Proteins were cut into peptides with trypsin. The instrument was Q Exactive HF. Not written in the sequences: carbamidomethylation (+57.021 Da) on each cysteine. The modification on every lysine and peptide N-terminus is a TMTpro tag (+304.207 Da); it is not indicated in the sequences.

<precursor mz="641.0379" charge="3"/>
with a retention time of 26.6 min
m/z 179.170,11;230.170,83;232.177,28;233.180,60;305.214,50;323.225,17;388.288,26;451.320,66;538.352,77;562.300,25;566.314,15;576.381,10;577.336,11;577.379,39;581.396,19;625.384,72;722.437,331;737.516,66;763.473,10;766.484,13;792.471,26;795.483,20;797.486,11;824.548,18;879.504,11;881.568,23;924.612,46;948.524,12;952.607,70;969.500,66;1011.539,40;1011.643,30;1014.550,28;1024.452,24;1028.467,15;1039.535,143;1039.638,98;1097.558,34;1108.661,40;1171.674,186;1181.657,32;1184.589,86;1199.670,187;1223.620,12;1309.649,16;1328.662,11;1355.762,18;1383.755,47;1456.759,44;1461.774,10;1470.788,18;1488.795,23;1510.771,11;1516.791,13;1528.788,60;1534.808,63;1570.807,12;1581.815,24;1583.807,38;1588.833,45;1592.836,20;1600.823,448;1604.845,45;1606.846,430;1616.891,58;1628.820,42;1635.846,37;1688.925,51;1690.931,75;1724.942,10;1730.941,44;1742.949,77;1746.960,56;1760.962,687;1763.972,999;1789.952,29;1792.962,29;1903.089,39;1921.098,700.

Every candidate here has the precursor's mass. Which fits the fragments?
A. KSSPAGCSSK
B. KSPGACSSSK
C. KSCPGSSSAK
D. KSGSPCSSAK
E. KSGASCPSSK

E

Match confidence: very strong, 99%
Matched peaks:
305.214	whole tag
451.320	y1
538.352	y2
625.384	y3
722.437	y4
737.516	b1
824.548	b2
881.568	b3
924.612	a4
952.607	b4
969.500	y6
1011.643	a5
1039.638	b5
1097.558	y8
1171.674	a6
1181.657	b6-H2O
1184.589	y9
1199.670	b6
1355.762	a8
1383.755	b8
1470.788	b9
1921.098	prec